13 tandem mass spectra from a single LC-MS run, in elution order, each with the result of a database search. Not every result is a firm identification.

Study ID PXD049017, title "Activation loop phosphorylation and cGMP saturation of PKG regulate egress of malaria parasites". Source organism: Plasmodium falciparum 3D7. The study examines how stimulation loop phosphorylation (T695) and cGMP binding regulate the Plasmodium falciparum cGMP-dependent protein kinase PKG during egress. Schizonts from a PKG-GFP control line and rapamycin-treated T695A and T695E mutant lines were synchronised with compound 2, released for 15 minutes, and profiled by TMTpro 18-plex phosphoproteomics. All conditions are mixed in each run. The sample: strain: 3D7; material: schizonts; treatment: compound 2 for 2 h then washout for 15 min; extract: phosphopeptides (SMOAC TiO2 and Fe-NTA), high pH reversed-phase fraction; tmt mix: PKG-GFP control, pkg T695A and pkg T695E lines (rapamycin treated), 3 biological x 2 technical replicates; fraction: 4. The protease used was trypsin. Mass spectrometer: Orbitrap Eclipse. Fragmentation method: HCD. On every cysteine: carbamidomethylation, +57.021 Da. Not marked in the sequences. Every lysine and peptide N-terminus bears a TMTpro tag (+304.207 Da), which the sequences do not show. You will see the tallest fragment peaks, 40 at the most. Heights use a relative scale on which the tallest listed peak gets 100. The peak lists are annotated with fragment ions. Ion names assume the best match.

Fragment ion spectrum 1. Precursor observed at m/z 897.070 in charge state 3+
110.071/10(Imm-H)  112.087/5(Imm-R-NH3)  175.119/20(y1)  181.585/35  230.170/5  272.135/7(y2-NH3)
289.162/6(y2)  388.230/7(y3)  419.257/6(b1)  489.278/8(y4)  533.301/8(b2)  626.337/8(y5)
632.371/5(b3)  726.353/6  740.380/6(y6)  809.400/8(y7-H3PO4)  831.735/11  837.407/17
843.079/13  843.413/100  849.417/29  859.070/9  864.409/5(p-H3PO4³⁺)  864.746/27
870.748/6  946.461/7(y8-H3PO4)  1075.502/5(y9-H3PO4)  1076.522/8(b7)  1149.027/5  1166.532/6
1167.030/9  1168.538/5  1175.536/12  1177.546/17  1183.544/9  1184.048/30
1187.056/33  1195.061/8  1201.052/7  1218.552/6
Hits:
#1 NNVNNSEHM(+15.99)REHS(+79.97)NHTVNR (confidence 99%)
Theoretical neutral mass: 2688.1897 Da | Species: Plasmodium falciparum | Precursor neutral mass: 2688.188 Da

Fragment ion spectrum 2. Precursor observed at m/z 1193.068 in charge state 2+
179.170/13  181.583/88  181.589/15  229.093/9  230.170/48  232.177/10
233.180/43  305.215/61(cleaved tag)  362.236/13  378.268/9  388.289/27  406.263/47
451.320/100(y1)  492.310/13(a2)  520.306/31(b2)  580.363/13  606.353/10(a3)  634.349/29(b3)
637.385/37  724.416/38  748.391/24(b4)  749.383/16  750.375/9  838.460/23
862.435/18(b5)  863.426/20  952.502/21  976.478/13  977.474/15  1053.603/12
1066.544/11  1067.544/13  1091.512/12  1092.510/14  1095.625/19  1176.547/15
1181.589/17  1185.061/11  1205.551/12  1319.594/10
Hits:
#1 NTNNNETSNDTT(+79.97)PFK (confidence 55%)
#2 NTNNNETSNDT(+79.97)TPFK (confidence 20%)
#3 NTNNNETS(+79.97)NDTTPFK (confidence 10%)
Localization is not certain.
Species: Plasmodium falciparum | Precursor neutral mass: 2384.121 Da

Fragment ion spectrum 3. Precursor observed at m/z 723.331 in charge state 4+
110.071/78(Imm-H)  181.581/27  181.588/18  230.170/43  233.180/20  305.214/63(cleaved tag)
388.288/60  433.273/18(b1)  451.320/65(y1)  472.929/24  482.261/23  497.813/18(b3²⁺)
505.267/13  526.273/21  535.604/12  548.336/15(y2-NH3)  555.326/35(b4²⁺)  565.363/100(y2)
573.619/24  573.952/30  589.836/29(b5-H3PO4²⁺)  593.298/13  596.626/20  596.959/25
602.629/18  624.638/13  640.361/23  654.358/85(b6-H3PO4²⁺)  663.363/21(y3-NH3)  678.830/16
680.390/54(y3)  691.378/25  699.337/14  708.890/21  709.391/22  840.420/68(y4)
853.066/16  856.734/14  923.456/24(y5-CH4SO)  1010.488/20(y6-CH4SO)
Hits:
#1 QKEDS(+79.97)EHCNSM(+15.99)CDNK (confidence 95%)
Theoretical neutral mass: 2889.2914 Da | Species: Plasmodium falciparum | Precursor neutral mass: 2889.295 Da

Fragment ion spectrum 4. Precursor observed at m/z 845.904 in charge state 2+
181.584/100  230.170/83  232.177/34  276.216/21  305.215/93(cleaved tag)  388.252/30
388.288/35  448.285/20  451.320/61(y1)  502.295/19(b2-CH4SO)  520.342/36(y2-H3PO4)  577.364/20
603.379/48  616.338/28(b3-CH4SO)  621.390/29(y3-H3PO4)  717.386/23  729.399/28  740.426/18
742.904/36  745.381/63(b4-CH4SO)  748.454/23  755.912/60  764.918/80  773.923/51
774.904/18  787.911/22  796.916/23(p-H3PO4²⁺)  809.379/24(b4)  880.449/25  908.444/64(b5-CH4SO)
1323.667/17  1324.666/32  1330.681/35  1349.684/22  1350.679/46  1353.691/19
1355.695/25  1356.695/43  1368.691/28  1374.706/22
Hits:
#1 M(+15.99)NNEYTS(+79.97)K (confidence 90%)
Theoretical neutral mass: 1689.7930 Da | Species: Plasmodium falciparum | Precursor neutral mass: 1689.793 Da

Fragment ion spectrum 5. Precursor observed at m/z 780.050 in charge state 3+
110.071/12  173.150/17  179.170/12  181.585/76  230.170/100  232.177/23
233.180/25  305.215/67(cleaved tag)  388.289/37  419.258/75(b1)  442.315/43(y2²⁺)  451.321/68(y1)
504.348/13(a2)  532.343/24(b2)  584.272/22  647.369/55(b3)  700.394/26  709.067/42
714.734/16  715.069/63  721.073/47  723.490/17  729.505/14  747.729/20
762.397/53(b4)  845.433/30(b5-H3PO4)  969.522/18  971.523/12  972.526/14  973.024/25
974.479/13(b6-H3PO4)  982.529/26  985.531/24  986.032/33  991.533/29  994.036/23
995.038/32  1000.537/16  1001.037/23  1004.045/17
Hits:
#1 NIDDT(+79.97)ETS(+79.97)DKK (confidence 55%)
#2 NIDDT(+79.97)ET(+79.97)SDKK (confidence 25%)
#3 NIDDTET(+79.97)S(+79.97)DKK (confidence 20%)
Localization is not certain.
Species: Plasmodium falciparum | Precursor neutral mass: 2337.128 Da

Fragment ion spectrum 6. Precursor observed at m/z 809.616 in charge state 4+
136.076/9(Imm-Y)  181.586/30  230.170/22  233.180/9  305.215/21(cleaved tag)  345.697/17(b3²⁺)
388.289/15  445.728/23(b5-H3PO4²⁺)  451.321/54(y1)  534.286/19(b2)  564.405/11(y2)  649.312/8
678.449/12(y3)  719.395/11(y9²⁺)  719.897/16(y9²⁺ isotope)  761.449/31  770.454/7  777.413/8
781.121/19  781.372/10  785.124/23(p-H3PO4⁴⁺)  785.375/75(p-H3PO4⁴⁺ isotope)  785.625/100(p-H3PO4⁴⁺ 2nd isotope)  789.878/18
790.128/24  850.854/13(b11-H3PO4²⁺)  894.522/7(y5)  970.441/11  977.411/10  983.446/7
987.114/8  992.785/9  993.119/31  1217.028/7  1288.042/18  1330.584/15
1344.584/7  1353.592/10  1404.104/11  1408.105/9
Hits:
#1 NDRMS(+79.97)CEYNEDRNICSENLK (confidence 90%)
Theoretical neutral mass: 3234.4390 Da | Species: Plasmodium falciparum | Precursor neutral mass: 3234.435 Da

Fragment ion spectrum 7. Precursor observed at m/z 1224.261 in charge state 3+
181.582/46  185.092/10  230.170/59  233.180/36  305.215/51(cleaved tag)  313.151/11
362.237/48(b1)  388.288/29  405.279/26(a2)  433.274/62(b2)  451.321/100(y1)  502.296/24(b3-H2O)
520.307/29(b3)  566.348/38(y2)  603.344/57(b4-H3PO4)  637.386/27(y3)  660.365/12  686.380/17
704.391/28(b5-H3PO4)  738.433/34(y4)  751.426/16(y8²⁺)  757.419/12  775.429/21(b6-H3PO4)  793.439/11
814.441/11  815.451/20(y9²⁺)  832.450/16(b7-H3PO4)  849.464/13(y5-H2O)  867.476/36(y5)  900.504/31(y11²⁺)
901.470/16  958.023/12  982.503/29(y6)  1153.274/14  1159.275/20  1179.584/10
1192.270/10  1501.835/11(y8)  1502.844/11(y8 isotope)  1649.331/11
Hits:
#1 GAST(+79.97)TAGS(+79.97)TTGATTGANAVQSKDETADK (confidence 10%)
#2 GASTTAGS(+79.97)T(+79.97)TGATTGANAVQSKDETADK (confidence 10%)
#3 GASTTAGS(+79.97)TTGAT(+79.97)TGANAVQSKDETADK (confidence 5%)
#4 GASTTAGS(+79.97)TTGATT(+79.97)GANAVQSKDETADK (confidence 5%)
Localization is not certain.
Precursor neutral mass: 3669.761 Da

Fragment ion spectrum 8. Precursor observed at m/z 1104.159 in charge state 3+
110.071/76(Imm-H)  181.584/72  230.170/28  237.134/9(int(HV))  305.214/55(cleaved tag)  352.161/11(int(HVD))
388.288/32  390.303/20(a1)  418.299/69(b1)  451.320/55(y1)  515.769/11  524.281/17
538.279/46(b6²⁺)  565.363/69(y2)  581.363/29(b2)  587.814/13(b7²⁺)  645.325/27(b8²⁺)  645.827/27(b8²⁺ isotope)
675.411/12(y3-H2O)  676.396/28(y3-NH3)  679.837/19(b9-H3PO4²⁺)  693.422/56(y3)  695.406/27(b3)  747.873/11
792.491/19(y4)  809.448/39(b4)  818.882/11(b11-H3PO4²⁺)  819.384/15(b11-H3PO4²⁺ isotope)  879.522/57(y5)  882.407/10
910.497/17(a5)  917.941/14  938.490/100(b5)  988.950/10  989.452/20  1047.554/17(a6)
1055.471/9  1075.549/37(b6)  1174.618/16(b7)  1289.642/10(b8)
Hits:
#1 LYNNEHVDS(+79.97)YDS(+79.97)GVDCVSVQNK (confidence 95%)
Theoretical neutral mass: 3309.4547 Da | Species: Plasmodium falciparum | Precursor neutral mass: 3309.455 Da

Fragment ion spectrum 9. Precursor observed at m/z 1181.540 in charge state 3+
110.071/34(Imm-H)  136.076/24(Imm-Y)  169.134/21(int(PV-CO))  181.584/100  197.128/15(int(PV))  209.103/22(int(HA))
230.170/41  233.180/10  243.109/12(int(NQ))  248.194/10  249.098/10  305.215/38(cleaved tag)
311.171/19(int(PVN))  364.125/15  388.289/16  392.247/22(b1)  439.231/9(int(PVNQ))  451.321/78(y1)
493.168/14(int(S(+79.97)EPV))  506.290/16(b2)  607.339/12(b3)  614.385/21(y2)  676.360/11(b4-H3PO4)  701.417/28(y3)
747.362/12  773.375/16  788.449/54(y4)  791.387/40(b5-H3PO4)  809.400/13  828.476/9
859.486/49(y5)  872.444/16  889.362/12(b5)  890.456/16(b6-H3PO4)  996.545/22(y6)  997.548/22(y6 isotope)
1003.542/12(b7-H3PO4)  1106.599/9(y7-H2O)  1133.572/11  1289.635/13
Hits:
#1 SNTS(+79.97)DVLSS(+79.97)EPVNQGFYEQHASSYK (confidence 35%)
#2 SNTS(+79.97)DVLSSEPVNQGFY(+79.97)EQHASSYK (confidence 35%)
#3 SNTS(+79.97)DVLS(+79.97)SEPVNQGFYEQHASSYK (confidence 30%)
Localization is not certain.
Species: Plasmodium falciparum | Precursor neutral mass: 3541.598 Da

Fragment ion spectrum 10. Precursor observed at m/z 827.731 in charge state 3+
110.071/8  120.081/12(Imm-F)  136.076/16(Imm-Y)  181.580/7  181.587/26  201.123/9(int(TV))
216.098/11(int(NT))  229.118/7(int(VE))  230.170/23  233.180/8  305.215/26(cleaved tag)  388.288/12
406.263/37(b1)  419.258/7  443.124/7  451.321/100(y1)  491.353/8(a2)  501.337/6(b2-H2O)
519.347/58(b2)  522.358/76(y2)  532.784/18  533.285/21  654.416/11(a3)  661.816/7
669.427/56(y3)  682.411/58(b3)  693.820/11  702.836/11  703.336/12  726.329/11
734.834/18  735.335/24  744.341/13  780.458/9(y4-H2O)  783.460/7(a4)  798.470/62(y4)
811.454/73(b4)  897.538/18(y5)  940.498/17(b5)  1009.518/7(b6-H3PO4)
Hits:
#1 TIYEES(+79.97)M(+15.99)DNTVEFAK (confidence 85%)
#2 TIYEESM(+15.99)DNT(+79.97)VEFAK (confidence 10%)
Localization is not certain.
Theoretical neutral mass: 2480.1679 Da | Species: Plasmodium falciparum | Precursor neutral mass: 2480.171 Da

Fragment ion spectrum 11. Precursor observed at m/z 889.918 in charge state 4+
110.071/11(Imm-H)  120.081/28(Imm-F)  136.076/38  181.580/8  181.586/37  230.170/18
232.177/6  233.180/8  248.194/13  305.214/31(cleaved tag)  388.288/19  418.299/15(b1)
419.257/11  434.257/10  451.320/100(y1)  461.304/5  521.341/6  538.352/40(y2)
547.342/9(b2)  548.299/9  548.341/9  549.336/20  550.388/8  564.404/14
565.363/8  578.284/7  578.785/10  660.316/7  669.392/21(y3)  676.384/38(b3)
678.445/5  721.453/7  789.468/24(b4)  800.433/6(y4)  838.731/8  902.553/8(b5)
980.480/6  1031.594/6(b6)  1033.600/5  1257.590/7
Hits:
#1 LEEIIEENES(+79.97)HTERTEGDNFMMSK (confidence 45%)
#2 LEEIIEENESHTERT(+79.97)EGDNFMMSK (confidence 20%)
#3 LEEIIEENESHT(+79.97)ERTEGDNFMMSK (confidence 20%)
Localization is not certain.
Species: Plasmodium falciparum | Precursor neutral mass: 3555.643 Da

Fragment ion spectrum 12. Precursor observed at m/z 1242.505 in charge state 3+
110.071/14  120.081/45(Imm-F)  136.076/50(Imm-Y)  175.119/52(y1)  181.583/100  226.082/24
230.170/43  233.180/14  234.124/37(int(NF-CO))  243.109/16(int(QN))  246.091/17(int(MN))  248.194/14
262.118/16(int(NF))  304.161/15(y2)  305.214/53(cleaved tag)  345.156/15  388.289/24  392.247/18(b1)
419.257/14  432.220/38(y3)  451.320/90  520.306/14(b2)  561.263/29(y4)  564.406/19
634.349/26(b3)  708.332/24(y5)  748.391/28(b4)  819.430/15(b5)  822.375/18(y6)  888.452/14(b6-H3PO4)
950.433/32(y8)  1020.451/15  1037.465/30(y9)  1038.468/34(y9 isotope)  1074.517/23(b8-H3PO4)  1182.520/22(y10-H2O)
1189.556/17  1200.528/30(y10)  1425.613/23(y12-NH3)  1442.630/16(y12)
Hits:
#1 SQNNAS(+79.97)GENFS(+79.97)QMNFYNQYSGANFEQER (confidence 80%)
#2 SQNNAS(+79.97)GENFSQMNFY(+79.97)NQYSGANFEQER (confidence 20%)
Localization is not certain.
Species: Plasmodium falciparum | Precursor neutral mass: 3724.493 Da

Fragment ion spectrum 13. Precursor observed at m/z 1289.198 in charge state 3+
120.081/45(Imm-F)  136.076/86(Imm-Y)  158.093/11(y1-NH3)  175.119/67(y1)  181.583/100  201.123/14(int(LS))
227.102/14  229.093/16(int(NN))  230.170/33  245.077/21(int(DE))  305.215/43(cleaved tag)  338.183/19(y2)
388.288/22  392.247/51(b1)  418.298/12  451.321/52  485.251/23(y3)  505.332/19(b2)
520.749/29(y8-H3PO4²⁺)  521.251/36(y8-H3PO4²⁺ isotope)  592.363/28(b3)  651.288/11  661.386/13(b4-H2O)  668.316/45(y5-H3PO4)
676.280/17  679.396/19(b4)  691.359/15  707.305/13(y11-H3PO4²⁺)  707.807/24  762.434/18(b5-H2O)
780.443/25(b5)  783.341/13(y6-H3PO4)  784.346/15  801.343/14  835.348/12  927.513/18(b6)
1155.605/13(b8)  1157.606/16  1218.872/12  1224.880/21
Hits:
#1 SLSSTFNNIDEYYYS(+79.97)ADEEDTRDNS(+79.97)FYR (confidence 55%)
#2 SLSSTFNNIDEYYY(+79.97)SADEEDTRDNS(+79.97)FYR (confidence 15%)
#3 SLSSTFNNIDEYY(+79.97)YSADEEDTRDNS(+79.97)FYR (confidence 15%)
#4 SLSSTFNNIDEY(+79.97)YYSADEEDTRDNS(+79.97)FYR (confidence 15%)
Localization is not certain.
Species: Plasmodium falciparum | Precursor neutral mass: 3864.572 Da